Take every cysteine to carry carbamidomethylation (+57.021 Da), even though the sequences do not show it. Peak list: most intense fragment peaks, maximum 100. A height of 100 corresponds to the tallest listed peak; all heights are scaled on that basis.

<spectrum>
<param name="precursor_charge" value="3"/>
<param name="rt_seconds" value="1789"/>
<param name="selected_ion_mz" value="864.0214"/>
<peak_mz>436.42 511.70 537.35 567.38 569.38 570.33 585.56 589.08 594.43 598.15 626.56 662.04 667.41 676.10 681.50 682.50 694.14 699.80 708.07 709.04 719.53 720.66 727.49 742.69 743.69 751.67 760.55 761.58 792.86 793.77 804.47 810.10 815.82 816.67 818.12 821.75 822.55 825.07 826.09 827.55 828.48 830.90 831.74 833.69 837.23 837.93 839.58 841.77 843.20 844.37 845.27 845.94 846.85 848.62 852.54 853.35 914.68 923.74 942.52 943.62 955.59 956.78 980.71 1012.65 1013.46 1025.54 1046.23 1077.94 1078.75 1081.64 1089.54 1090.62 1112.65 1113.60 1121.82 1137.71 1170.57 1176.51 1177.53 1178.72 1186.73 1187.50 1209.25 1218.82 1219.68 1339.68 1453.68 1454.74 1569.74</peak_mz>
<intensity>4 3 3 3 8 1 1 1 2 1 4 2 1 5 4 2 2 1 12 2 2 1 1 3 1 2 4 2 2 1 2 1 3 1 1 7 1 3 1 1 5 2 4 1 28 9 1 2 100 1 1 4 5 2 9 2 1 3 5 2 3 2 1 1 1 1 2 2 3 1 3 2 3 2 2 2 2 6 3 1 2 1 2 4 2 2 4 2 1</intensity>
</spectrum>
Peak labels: 436.42 y4 | 567.38 y5 | 569.38 b11++ | 626.56 b13++ | 681.50 y6 | 682.50 y6 M+1 | 708.07 b14++ | 760.55 b8 | 761.58 b8 M+1 | 825.07 b16++ | 828.48 y7 | 942.52 y8 | 943.62 y8 M+1 | 955.59 b18++ | 1089.54 y9 | 1090.62 y9 M+1 | 1112.65 b21-H2O++ | 1218.82 y22++ | 1453.68 y13 | 1454.74 y13 M+1
Interpretation: GPPSR[Methyl]GGHM[Oxidation]DDGGYSM[Oxidation]NFNMSSSR
Estimated probability: 95%
Mods: methylation on R5, oxidation on M9 and oxidation on M16 | Calculated monoisotopic mass: 2589.0431 Da | Precursor mass error: -0.3 ppm | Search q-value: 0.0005 | Neutral mass: 2589.042 Da

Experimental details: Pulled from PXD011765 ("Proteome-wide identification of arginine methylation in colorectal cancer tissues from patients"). Sampled organism(s): Homo sapiens. Recorded for this sample: material: colon tumour tissue, pooled from 10 patients; clinical group: colorectal cancer stage II and III. Enzyme used for proteolysis: trypsin. Instrument: LTQ Orbitrap Velos; fragmentation: CID. Fragment masses are of low resolution, good to about 0.5 m/z.